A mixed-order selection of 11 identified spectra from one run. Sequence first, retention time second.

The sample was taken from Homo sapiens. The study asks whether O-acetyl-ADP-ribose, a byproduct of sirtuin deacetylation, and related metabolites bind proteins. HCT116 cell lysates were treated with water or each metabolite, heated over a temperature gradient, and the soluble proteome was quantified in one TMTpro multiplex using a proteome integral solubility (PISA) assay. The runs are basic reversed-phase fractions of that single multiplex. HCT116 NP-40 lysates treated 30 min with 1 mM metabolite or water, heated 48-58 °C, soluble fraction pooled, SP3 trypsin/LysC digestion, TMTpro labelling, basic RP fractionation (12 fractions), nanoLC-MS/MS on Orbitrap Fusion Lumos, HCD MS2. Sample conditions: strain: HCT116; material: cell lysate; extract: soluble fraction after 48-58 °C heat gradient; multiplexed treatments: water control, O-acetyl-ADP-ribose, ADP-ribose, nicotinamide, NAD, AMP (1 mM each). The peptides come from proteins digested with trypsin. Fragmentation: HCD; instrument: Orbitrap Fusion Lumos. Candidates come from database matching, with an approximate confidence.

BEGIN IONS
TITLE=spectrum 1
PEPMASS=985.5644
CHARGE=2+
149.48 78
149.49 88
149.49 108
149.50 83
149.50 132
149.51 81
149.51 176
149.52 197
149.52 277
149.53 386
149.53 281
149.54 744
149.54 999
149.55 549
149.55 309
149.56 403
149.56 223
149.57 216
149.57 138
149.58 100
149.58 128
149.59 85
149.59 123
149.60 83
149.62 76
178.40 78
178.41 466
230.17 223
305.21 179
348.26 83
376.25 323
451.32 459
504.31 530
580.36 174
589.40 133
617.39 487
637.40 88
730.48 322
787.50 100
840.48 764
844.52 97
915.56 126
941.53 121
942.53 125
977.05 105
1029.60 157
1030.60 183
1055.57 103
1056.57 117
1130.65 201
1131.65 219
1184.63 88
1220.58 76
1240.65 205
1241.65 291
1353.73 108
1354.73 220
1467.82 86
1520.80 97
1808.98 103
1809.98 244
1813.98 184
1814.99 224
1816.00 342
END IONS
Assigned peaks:
mz,ion
451.32,y(1) +K[TMTpro]
580.36,y(2) +E
840.48,y(4) +PY
941.53,y(5) +T
1055.57,y(6) +N
1240.65,y(9) +GGA
1353.73,y(10) +L
376.25,b(1) +[TMTpro]-A
504.31,b(2) +Q
617.39,b(3) +I
730.48,b(4) +L
787.50,b(5) +G
844.52,b(6) +G
915.56,b(7) +A
1029.60,b(8) +N
1130.65,b(9) +T
348.26,a(1)
589.40,a(3)
977.05,precursor-NH3++
305.21,tag ion
942.53,y(5) iso1
1030.60,b(8) iso1
1056.57,y(6) iso1
1131.65,b(9) iso1
1241.65,y(9) iso1
Likeliest peptide: [TMTpro]-AQILGGANTPYEK[TMTpro], probability 99%
Retention time: 34.2 min

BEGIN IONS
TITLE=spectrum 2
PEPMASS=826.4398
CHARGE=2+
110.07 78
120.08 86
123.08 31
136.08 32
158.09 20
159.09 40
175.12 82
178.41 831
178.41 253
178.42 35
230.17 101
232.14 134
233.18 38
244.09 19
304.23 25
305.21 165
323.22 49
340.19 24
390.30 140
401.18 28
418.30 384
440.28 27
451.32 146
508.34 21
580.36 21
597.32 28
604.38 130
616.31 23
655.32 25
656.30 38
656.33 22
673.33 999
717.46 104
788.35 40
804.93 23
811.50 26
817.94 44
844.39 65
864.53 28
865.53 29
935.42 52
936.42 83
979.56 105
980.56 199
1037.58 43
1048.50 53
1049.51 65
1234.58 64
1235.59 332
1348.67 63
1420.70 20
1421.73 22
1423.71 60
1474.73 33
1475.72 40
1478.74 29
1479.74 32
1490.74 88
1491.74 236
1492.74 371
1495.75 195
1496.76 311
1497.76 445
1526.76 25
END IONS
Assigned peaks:
mz,ion
175.12,y(1) +R
232.14,y(2) +G
616.31,y(6)
673.33,y(7) +G
788.35,y(8) +D
935.42,y(9) +F
1048.50,y(10) +I
1234.58,y(11) +W
418.30,b(1) +[TMTpro]-I
604.38,b(2) +W
717.46,b(3) +I
864.53,b(4) +F
979.56,b(5) +D
158.09,y(1)-NH3
401.18,y(4)-NH3
655.32,y(7)-H2O
656.30,y(7)-NH3
390.30,a(1)
244.09,int(GEG)
120.08,immonium F
159.09,immonium W
305.21,tag ion
865.53,b(4) iso1
1049.51,y(10) iso1
Likeliest peptide: [TMTpro]-IWIFDGPTGEGR, probability 99%
Retention time: 78.2 min

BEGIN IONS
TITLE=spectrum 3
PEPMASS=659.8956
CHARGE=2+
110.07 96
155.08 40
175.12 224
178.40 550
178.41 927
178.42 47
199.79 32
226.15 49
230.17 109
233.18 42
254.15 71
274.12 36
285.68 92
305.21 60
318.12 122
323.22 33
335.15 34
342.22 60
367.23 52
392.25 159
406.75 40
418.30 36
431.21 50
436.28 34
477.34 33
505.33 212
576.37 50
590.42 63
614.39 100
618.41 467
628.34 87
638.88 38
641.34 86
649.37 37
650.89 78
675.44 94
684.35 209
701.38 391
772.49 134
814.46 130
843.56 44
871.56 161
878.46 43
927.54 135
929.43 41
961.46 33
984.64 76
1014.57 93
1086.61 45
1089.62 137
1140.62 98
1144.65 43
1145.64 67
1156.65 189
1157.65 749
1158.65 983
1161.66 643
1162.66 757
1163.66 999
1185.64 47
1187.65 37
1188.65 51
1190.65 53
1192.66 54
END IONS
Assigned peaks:
mz,ion
175.12,y(1) +R
335.15,y(2) +C[Carbamidomethyl]
701.38,y(6)
814.46,y(7) +L
927.54,y(8) +L
392.25,b(1) +[TMTpro]-S
505.33,b(2) +L
618.41,b(3) +L
772.49,b(5) +PG
871.56,b(6) +V
984.64,b(7) +L
318.12,y(2)-NH3
431.21,y(3)-NH3
684.35,y(6)-NH3
477.34,a(2)
590.42,a(3)
843.56,a(6)
650.89,precursor-H2O++
254.15,int(PGV)
367.23,int(LPGV)
305.21,tag ion
Likeliest peptide: [TMTpro]-SLLPGVLC[Carbamidomethyl]R, probability 99%
Retention time: 57.3 min

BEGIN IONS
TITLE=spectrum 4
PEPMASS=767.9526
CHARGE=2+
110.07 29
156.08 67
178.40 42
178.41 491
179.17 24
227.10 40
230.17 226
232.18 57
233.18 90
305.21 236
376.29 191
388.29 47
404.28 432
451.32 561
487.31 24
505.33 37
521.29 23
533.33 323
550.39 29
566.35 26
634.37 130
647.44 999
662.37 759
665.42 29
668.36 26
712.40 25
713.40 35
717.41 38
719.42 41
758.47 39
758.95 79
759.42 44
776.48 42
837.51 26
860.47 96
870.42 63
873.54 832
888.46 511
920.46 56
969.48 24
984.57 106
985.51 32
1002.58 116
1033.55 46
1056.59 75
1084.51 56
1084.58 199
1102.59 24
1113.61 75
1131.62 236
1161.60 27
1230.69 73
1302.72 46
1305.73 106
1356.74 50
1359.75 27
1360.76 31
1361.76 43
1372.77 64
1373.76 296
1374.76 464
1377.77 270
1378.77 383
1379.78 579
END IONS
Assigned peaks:
mz,ion
451.32,y(1) +K[TMTpro]
550.39,y(2) +V
647.44,y(3) +P
776.48,y(4) +E
873.54,y(5) +P
1002.58,y(6) +E
1131.62,y(7) +E
404.28,b(1) +[TMTpro]-V
533.33,b(2) +E
662.37,b(3) +E
759.42,b(4) +P
888.46,b(5) +E
985.51,b(6) +P
1084.58,b(7) +V
758.47,y(4)-H2O
984.57,y(6)-H2O
1113.61,y(7)-H2O
376.29,a(1)
505.33,a(2)
634.37,a(3)
860.47,a(5)
1056.59,a(7)
758.95,precursor-H2O++
227.10,int(EP)
305.21,tag ion
Likeliest peptide: [TMTpro]-VEEPEPVK[TMTpro], probability 99%
Retention time: 19.4 min

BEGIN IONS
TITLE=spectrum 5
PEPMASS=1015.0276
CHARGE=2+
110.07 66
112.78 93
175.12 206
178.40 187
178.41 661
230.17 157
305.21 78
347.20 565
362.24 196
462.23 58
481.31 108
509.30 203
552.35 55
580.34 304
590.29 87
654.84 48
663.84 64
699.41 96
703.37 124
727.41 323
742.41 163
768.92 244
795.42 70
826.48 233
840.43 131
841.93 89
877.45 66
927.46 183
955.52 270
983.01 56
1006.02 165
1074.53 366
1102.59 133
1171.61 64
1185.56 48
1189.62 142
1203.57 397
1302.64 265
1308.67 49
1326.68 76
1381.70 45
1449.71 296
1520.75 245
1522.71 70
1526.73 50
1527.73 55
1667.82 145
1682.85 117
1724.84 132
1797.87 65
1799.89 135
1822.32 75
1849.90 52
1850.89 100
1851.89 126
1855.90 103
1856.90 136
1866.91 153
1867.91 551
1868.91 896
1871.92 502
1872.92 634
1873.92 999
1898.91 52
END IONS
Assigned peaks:
mz,ion
175.12,y(1) +R
347.20,y(3) +AT
462.23,y(4) +D
590.29,y(5) +Q
703.37,y(6) +L
840.43,y(7) +H
927.46,y(8) +S
1074.53,y(9) +F
1203.57,y(10) +E
1302.64,y(11) +V
1449.71,y(12) +F
1520.75,y(13) +A
1667.82,y(14) +F
362.24,b(1) +[TMTpro]-G
509.30,b(2) +F
580.34,b(3) +A
727.41,b(4) +F
826.48,b(5) +V
955.52,b(6) +E
1102.59,b(7) +F
1189.62,b(8) +S
1326.68,b(9) +H
663.84,b(9)++
1682.85,b(12) +LQD
841.93,b(12)++
877.45,b(13)++ +A
1185.56,y(10)-H2O
1171.61,b(8)-H2O
1308.67,b(9)-H2O
654.84,b(9)-H2O++
481.31,a(2)
552.35,a(3)
699.41,a(4)
1006.02,precursor-H2O++
110.07,immonium H
305.21,tag ion
Likeliest peptide: [TMTpro]-GFAFVEFSHLQDATR, probability 99%
Retention time: 70.4 min

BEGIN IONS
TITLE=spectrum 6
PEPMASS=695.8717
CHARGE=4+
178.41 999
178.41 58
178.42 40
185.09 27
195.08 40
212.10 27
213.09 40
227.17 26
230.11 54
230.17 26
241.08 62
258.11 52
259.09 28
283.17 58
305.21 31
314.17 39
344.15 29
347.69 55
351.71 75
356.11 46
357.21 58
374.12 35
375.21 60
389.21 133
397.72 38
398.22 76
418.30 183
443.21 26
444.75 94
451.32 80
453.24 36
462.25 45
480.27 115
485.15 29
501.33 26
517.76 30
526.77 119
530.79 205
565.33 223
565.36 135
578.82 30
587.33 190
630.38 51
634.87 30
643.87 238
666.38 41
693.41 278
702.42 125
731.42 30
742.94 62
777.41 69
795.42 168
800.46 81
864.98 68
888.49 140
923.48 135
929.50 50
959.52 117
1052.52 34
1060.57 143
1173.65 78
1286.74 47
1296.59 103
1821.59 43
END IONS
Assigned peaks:
mz,ion
451.32,y(1) +K[TMTpro]
565.36,y(2) +N
702.42,y(3) +H
351.71,y(3)++
888.49,y(5) +GE
444.75,y(5)++
959.52,y(6) +A
480.27,y(6)++
1060.57,y(7) +T
530.79,y(7)++
1173.65,y(8) +L
587.33,y(8)++
1286.74,y(9) +L
643.87,y(9)++
693.41,y(10)++ +V
742.94,y(11)++ +V
800.46,y(12)++ +D
864.98,y(13)++ +E
929.50,y(14)++ +E
418.30,b(1) +[TMTpro]-L
565.33,b(2) +M[Oxidation]
795.42,b(4) +ET
923.48,b(5) +Q
1052.52,b(6) +E
1296.59,b(8) +ED
578.82,y(8)-NH3++
634.87,y(9)-H2O++
501.33,b(2)-CH4SO
630.38,b(3)-CH4SO
731.42,b(4)-CH4SO
777.41,b(4)-H2O
666.38,a(3)
212.10,int(TQ-H2O)
227.17,int(LL)
230.11,int(TQ)
241.08,int(EE-H2O)
258.11,int(QE)
259.09,int(EE)
314.17,int(DVV)
344.15,int(EDV)
356.11,int(EED-H2O)
374.12,int(EED)
443.21,int(EDVV)
305.21,tag ion
Likeliest peptide: [TMTpro]-LM[Oxidation]ETQEEDVVLLTAGEHNK[TMTpro], probability 99%
Retention time: 52.2 min

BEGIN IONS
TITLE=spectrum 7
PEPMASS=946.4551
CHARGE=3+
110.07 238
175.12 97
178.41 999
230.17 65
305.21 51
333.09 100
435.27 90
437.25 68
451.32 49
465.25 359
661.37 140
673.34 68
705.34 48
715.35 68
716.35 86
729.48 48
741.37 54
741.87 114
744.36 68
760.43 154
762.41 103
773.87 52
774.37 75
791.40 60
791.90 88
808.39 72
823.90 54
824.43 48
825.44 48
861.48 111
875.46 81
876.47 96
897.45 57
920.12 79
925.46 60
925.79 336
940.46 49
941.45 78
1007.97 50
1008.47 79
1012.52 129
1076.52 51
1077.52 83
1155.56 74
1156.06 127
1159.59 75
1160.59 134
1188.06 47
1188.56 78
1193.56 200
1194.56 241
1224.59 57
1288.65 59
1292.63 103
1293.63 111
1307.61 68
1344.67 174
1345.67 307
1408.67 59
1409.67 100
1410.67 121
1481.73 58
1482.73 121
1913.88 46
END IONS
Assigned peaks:
mz,ion
175.12,y(1) +R
435.27,y(3) +LF
824.43,y(6) +LM[Oxidation]E
1076.52,y(8) +HD
1408.67,y(11) +GQF
465.25,b(1) +[TMTpro]-C[Carbamidomethyl]
661.37,b(3) +PV
762.41,b(4) +T
861.48,b(5) +V
1193.56,b(8) +C[Carbamidomethyl]GD
1292.63,b(9) +V
715.35,b(10)++ +H
760.43,y(6)-CH4SO
875.46,y(7)-CH4SO
1012.52,y(8)-CH4SO
1159.59,y(9)-CH4SO
1344.67,y(11)-CH4SO
1481.73,y(12)-CH4SO
437.25,a(1)
333.09,int(C[Carbamidomethyl]GD)
110.07,immonium H
305.21,tag ion
825.44,y(6) iso1
1194.56,b(8) iso1
1293.63,b(9) iso1
1409.67,y(11) iso1
1410.67,y(11) iso2
Likeliest peptide: [TMTpro]-C[Carbamidomethyl]PVTVC[Carbamidomethyl]GDVHGQFHDLM[Oxidation]ELFR, probability 99%
Retention time: 69.7 min

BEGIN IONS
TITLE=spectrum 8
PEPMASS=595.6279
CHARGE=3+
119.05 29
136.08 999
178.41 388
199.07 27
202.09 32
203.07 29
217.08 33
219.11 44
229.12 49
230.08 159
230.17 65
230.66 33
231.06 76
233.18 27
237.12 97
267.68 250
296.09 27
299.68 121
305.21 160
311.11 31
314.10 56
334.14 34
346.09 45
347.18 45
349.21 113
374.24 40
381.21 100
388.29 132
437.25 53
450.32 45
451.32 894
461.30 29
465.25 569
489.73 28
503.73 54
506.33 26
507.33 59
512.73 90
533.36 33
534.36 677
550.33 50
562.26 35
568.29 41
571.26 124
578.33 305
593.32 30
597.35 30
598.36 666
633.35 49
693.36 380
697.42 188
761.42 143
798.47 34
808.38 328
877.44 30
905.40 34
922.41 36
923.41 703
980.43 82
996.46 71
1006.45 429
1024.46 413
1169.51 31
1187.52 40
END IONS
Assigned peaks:
mz,ion
451.32,y(1) +K[TMTpro]
598.36,y(2) +M[Oxidation]
299.68,y(2)++
761.42,y(3) +Y
381.21,y(3)++
465.25,b(1) +[TMTpro]-C[Carbamidomethyl]
578.33,b(2) +L
693.36,b(3) +D
808.38,b(4) +D
923.41,b(5) +D
1024.46,b(6) +T
1187.52,b(7) +Y
534.36,y(2)-CH4SO
267.68,y(2)-CH4SO++
697.42,y(3)-CH4SO
349.21,y(3)-CH4SO++
798.47,y(4)-CH4SO
905.40,b(5)-H2O
1006.45,b(6)-H2O
1169.51,b(7)-H2O
437.25,a(1)
550.33,a(2)
996.46,a(6)
199.07,int(DT-H2O)
203.07,int(DD-CO)
217.08,int(DT)
229.12,int(LD)
231.06,int(DD)
311.11,int(YM[Oxidation])
346.09,int(DDD)
136.08,immonium Y
305.21,tag ion
Likeliest peptide: [TMTpro]-C[Carbamidomethyl]LDDDTYM[Oxidation]K[TMTpro], probability 99%
Retention time: 17.3 min

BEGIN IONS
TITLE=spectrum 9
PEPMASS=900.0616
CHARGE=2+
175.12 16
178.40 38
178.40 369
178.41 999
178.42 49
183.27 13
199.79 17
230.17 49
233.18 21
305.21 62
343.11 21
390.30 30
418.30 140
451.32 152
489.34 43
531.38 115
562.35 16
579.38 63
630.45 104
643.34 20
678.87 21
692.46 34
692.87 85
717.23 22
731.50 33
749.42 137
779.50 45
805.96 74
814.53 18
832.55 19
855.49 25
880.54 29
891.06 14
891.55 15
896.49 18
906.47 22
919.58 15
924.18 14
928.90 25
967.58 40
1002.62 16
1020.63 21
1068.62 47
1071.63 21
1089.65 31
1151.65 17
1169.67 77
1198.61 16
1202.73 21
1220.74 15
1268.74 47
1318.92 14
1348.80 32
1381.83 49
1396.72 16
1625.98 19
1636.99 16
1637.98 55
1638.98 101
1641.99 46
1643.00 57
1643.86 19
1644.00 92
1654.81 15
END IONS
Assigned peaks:
mz,ion
451.32,y(1) +K[TMTpro]
579.38,y(2) +Q
692.46,y(3) +L
779.50,y(4) +S
880.54,y(5) +T
967.58,y(6) +S
1068.62,y(7) +T
1169.67,y(8) +T
1268.74,y(9) +V
1381.83,y(10) +L
418.30,b(1) +[TMTpro]-L
531.38,b(2) +L
630.45,b(3) +V
731.50,b(4) +T
832.55,b(5) +T
919.58,b(6) +S
1020.63,b(7) +T
1220.74,b(9) +SL
1348.80,b(10) +Q
562.35,y(2)-NH3
814.53,b(5)-H2O
1002.62,b(7)-H2O
1089.65,b(8)-H2O
1202.73,b(9)-H2O
390.30,a(1)
891.06,precursor-H2O++
891.55,precursor-NH3++
305.21,tag ion
Likeliest peptide: [TMTpro]-LLVTTSTSLQK[TMTpro], probability 99%
Retention time: 55.2 min

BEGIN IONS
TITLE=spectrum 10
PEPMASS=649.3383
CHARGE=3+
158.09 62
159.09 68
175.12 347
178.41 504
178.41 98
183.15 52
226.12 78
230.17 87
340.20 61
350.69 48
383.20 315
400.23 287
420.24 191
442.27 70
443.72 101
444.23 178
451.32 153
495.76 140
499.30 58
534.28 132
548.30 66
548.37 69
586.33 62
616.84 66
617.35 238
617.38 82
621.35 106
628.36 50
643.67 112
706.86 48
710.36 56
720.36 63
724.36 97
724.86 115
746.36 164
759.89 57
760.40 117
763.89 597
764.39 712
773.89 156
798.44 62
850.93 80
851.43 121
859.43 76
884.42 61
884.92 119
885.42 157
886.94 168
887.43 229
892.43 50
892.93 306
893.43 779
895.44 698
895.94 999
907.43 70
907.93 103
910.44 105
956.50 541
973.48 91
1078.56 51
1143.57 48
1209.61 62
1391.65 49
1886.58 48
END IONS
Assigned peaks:
mz,ion
175.12,y(1) +R
400.23,y(4) +PGA
499.30,y(5) +V
586.33,y(6) +S
746.36,y(7) +C[Carbamidomethyl]
956.50,y(9) +PI
706.86,y(12)++ +WNR
763.89,y(13)++ +N
420.24,b(1) +[TMTpro]-D
534.28,b(2) +N
720.36,b(3) +W
495.76,b(5)++ +NR
724.36,b(9)++
773.89,b(10)++ +V
850.93,b(12)++ +PG
158.09,y(1)-NH3
383.20,y(4)-NH3
1209.61,y(11)-NH3
973.48,b(5)-NH3
643.67,precursor-NH3+++
226.12,int(PGA)
159.09,immonium W
724.86,b(9)++ iso1
764.39,y(13)++ iso1
851.43,b(12)++ iso1
Likeliest peptide: [TMTpro]-DNWNRPIC[Carbamidomethyl]SVPGAR, probability 99%
Retention time: 18.1 min

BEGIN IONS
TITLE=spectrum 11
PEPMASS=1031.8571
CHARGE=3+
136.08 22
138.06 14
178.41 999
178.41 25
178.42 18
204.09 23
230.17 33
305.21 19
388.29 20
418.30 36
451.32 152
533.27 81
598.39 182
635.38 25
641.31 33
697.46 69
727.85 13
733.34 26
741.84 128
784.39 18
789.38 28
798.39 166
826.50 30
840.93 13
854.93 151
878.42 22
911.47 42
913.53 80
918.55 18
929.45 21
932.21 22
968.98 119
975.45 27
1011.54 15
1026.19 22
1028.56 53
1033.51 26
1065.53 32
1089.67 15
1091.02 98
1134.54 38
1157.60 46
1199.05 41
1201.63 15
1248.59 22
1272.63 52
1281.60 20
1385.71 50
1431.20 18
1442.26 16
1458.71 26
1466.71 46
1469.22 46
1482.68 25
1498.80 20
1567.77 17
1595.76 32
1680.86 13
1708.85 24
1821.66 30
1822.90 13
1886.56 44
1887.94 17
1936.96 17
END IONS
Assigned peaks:
mz,ion
451.32,y(1) +K[TMTpro]
598.39,y(2) +F
697.46,y(3) +V
826.50,y(4) +E
913.53,y(5) +S
1028.56,y(6) +D
1157.60,y(7) +E
1272.63,y(8) +D
1385.71,y(9) +L
1498.80,y(10) +L
635.38,b(3) +[TMTpro]-SSR
1065.53,b(7)
533.27,b(7)++
1281.60,b(9) +SE
641.31,b(9)++
1482.68,b(12) +GGS
741.84,b(12)++
1595.76,b(13) +L
798.39,b(13)++
1708.85,b(14) +L
854.93,b(14)++
911.47,b(15)++ +L
1936.96,b(16) +D
968.98,b(16)++
1033.51,b(17)++ +E
1091.02,b(18)++ +D
1134.54,b(19)++ +S
1199.05,b(20)++ +E
1248.59,b(21)++ +V
1011.54,y(6)-NH3
789.38,b(13)-H2O++
1567.77,a(13)
1680.86,a(14)
1026.19,precursor-NH3+++
305.21,tag ion
Likeliest peptide: [TMTpro]-SSRPSMDSEGGSLLLDEDSEVFK[TMTpro], probability 99%
Retention time: 63.4 min